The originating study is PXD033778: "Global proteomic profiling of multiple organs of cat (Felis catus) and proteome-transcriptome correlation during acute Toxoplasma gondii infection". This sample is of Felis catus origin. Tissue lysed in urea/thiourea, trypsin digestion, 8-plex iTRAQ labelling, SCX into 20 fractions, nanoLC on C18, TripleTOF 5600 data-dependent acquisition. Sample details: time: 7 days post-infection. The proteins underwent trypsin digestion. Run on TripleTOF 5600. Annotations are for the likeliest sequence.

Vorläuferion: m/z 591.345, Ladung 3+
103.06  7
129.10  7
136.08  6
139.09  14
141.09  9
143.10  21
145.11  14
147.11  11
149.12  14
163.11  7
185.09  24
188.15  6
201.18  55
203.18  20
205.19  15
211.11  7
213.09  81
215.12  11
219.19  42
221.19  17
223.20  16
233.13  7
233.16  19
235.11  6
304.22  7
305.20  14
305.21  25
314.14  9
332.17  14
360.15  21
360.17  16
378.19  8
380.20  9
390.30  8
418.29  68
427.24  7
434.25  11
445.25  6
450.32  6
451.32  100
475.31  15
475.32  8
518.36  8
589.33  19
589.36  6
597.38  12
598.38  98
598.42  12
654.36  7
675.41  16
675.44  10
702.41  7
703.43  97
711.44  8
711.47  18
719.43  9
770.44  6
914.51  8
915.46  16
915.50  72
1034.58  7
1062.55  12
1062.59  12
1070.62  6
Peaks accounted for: [(451.32, "y1 +K(itraq8)"), (711.47, "y3 +FI"), (418.29, "b1 +(itraq8)-L"), (475.32, "b2 +G"), (915.50, "b6-18"), (390.30, "a1"), (305.21, "tag ion")]
Peptide call: (itraq8)-LGLTEDQFIK(itraq8)
Match confidence: 0.55
Other candidates: (itraq8)-ELRDDQFLK(itraq8) (0.30); something else (0.15)